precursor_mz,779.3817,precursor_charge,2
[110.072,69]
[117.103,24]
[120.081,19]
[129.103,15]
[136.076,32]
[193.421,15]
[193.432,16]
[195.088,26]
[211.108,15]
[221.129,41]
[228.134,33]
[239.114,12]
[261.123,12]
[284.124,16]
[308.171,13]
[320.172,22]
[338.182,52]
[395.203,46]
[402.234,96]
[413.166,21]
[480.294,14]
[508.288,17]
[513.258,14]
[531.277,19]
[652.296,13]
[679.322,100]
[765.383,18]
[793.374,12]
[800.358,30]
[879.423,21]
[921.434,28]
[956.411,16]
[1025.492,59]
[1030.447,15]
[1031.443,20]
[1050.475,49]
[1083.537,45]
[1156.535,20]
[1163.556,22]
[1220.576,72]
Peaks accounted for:
mz,ion
402.234,y4
531.277,y5
793.374,y7
921.434,y9
1050.475,y10
1163.556,y11
1220.576,y12
679.322,y13 2+
338.182,b3
395.203,b4
508.288,b5
765.383,b8
1156.535,b11
129.103,y1-H2O
320.172,b3-H2O
480.294,a5
195.088,internal-HG
284.124,internal-EPG
308.171,internal-IHG
110.072,H immonium
120.081,F immonium
Interpretation: SIHGIEGAFDEPGTK
Match probability: 0.99
Mods: none | Molecular formula: C68H104N18O24 | Precursor mass error: +1.1 ppm | Matched intensity: 62% | Source protein: Beta-Ala-His dipeptidase (CNDP1, Q96KN2) | Residues: 348-362 | Taxon: Homo sapiens | Order not fixed by the main ion series: S1-I2, G7-A8, F9-D10, P12-K15

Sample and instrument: The sample under study is from Homo sapiens. Experimental condition: extract: depleted plasma, basic reversed-phase peptide fraction; fraction: 5. Fragmentation was carried out by HCD.